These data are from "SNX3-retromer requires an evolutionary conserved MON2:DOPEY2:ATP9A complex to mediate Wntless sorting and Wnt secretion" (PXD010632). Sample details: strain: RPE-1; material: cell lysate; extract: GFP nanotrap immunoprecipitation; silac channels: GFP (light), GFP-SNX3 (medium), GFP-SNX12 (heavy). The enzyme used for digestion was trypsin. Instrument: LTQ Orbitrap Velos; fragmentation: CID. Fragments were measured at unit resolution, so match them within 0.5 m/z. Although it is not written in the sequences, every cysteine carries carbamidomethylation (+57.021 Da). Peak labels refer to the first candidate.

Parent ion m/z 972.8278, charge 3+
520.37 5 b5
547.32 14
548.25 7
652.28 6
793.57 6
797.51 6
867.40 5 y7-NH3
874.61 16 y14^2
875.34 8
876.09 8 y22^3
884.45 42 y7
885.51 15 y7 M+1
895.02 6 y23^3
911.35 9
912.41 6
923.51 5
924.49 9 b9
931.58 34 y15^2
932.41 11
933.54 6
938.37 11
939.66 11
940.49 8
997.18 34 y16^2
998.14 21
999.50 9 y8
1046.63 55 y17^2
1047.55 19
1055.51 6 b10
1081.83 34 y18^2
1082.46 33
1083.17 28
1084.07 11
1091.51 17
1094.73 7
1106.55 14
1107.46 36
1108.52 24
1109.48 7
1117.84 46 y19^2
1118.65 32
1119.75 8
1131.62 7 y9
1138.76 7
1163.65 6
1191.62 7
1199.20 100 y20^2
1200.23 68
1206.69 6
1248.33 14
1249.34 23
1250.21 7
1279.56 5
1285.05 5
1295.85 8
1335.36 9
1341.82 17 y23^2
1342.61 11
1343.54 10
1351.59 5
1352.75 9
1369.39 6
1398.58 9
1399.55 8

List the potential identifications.
AYGEVYAAVMNPINEYK(+4.03)DPENILHR(+6.02) 99%

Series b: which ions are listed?
b5, b9 and b10.